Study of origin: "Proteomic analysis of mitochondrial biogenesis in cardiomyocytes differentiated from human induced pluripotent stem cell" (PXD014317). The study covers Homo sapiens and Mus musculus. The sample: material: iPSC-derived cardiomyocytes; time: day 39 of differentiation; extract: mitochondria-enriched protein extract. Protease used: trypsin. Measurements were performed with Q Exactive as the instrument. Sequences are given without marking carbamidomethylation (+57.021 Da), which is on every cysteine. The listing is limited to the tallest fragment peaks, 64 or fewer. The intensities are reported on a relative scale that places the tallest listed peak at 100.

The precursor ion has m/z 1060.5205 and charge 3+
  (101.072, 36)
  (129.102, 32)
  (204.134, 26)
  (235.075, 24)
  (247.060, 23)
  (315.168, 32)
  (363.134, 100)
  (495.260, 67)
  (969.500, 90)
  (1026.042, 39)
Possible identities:
  M[Oxidation]SQYLESM[Oxidation]QIGDTIEFRGPSGLLVYQGK: 60%
Fragment matches:
  101.072 immonium Q
  129.102 y1-H2O
  204.134 y2
  235.075 b2
  315.168 y3-NH3
  363.134 b3
  495.260 y4